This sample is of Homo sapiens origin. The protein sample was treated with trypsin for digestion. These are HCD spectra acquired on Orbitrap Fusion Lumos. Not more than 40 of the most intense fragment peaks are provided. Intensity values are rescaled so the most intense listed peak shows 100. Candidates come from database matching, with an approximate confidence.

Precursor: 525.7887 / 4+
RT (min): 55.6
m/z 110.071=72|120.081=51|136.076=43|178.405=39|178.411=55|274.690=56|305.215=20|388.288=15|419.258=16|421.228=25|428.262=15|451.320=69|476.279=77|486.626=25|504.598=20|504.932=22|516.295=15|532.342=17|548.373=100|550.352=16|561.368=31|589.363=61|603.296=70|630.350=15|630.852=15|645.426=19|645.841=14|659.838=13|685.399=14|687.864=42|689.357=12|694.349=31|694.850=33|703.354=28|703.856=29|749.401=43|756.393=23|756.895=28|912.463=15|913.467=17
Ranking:
#1 (tmtpro)-NGIHDLDNISFPK(tmtpro) + a sodium ion in place of a proton (+21.982 Da) (site open), probable
Precursor neutral mass: 2099.126 Da
Assigned peaks:
451.320 y1
548.373 y2
274.690 y2++
630.350 y8++
687.864 y9++
756.393 y10++
504.598 y10+++
419.258 b1
476.279 b2
589.363 b3
421.228 b5++
603.296 b8++
659.838 b9++
703.354 b10++
694.349 b10-H2O++
561.368 a3
110.071 immonium H
120.081 immonium F
305.215 whole tag
504.932 y10+++ iso1
630.852 y8++ iso1
694.850 b10-H2O++ iso1
703.856 b10++ iso1
756.895 y10++ iso1